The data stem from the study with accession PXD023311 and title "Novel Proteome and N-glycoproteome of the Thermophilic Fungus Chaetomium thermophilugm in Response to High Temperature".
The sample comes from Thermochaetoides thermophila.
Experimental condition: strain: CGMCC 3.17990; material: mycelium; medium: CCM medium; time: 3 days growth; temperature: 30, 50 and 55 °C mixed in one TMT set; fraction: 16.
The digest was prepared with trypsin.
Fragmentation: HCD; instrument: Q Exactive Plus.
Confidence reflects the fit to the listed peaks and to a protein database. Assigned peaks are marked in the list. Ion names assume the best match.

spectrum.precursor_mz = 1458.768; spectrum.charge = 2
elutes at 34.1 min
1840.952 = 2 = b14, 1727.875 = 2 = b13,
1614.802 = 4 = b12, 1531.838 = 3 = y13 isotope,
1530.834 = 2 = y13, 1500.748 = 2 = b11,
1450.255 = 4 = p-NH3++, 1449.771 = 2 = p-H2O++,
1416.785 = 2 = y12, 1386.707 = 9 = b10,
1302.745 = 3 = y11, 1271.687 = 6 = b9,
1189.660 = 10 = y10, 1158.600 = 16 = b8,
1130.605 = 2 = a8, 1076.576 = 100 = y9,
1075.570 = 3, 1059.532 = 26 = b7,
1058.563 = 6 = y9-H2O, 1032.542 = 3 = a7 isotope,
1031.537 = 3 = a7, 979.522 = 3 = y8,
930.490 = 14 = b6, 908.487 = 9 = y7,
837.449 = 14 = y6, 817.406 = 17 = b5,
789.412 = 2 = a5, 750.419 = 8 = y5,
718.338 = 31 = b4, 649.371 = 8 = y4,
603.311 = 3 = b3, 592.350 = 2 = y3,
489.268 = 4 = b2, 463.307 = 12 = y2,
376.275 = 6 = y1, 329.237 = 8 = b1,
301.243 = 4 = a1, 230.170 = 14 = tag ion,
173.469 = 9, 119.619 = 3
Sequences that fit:
#1 [TMT6plex]-VC[Carbamidomethyl]NDVLEVLDNNLIPAASTGESK[TMT6plex] - 99%
Elemental formula: C119[13C]8H212N30[15N]2O43S | Calculated mass: 2915.5316 Da | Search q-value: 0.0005 | Protein match: 14-3-3 domain-containing protein (CTHT_0054160, G0SBN0) | Residues: 97-119 | Species: Chaetomium thermophilum | Precursor neutral mass: 2915.521 Da | Order taken from the database: none